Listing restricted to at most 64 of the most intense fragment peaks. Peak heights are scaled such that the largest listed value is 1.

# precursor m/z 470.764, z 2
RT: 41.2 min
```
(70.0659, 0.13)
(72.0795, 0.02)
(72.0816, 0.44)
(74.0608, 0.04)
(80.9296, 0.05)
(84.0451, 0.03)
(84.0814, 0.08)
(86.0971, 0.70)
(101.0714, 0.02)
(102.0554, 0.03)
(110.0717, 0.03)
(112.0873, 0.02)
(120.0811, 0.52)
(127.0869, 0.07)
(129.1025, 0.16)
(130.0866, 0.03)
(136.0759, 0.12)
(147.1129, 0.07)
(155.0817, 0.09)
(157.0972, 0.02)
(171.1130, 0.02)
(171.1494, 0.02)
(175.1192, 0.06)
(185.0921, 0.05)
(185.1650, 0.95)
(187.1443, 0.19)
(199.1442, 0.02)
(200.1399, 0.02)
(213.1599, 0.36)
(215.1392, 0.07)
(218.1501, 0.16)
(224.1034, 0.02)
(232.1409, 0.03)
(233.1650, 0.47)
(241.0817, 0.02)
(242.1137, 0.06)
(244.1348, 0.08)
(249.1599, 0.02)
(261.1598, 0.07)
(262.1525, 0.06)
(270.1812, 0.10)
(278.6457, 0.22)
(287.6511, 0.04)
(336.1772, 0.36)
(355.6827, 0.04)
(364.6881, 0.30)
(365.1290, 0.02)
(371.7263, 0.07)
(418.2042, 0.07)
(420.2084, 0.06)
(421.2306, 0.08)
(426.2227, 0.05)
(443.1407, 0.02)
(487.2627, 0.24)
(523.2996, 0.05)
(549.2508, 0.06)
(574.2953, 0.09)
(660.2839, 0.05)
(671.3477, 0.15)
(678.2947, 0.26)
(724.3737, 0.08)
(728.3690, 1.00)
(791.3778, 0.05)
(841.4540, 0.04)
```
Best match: VLGPSPQSR (confidence 99%)
PTMs: none
Chemical formula: C40H69N13O13
Protein match: Centrosome-associated zinc finger protein Cp190 (Cp190, Q24478)
Protein positions: 158-166
Taxon: Drosophila melanogaster
Interpreted peaks: 728.3690 (y7), 185.1650 (a2), 86.0971 (L/I immonium), 72.0816 (V immonium), 213.1599 (b2), 336.1772 (y6++), 364.6881 (y7++), 487.2627 (y4), 278.6457 (y5-H2O++), 671.3477 (y6), 70.0659 (P immonium), 270.1812 (b3), 155.0817 (internal GP), 574.2953 (y5), 244.1348 (y4++), 421.2306 (y8++), 127.0869 (internal GP-CO), 175.1192 (y1), 242.1137 (internal GPS), 262.1525 (y2), 185.0921 (internal PS), 355.6827 (y7-H2O++), 287.6511 (y5++), 841.4540 (y8), 84.0451 (Q-NH3 immonium), 112.0873 (R-NH3 immonium), 101.0714 (Q immonium), 224.1034 (internal GPS-H2O), 157.0972 (internal PS-CO), 171.1130 (internal LG)

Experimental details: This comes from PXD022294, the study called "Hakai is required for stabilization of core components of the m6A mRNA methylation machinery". The biological material was derived from Drosophila melanogaster. S2R+ cells depleted by dsRNA over 6 days, MG132 for 6 h before RIPA lysis; SILAC heavy/light lysates mixed 1:1, in-gel trypsin digestion, C18 StageTips; LC-MS/MS on Q Exactive Plus, MaxQuant quantification. Recorded for this sample: strain: S2R+; material: cells; genotype: control knockdown (lacZ dsRNA). Protease: trypsin. Tandem mass spectra were obtained on Q Exactive Plus by means of HCD fragmentation.